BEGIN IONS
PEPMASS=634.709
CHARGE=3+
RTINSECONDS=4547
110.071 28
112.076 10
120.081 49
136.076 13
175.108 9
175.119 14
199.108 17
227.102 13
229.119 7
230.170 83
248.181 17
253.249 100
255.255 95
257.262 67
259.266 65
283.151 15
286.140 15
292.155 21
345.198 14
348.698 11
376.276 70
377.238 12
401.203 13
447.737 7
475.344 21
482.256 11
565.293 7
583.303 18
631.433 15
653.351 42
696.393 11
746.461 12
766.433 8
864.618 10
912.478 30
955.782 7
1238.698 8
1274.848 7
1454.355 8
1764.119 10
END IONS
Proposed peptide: (+229.16)-DHTIFSLIDGVVK(+229.16) (firm)
Modified residues: a TMT 6/10/11-plex tag on the N-terminus and a TMT 6/10/11-plex tag on K13; Chemical formula: C82[13C]8H146N18[15N]2O24; Monoisotopic mass: 1901.1028 Da; Matched intensity: 43%; Bond coverage: 8 of 12; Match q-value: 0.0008; From protein: Large ribosomal subunit protein bL27c (KIW84_056036, A0A9D5AM20); Location: 113-125
Interpreted peaks: {"230.170": "whole tag", "376.276": "y1", "120.081": "imm F", "912.478": "b6-H2O", "110.071": "imm H", "292.155": "b3++", "475.344": "y2", "583.303": "b3", "283.151": "b3-H2O++", "286.140": "internal IDG", "631.433": "y4", "345.198": "b1", "746.461": "y5", "696.393": "b4", "348.698": "b4++", "482.256": "b2", "565.293": "b3-H2O"}

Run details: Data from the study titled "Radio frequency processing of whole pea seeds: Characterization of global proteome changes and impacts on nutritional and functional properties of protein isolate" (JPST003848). Sample source (organism): Lathyrus oleraceus subsp. oleraceus. Yellow pea seeds were treated with radio frequency processing and the protein isolate was analysed by TMT-labelled global proteomics. Runs are fractions of two TMT plexes; the mixed conditions are labelled within each run. The sample: material: seed protein isolate. Protease: trypsin. Note that the instrument was Q Exactive.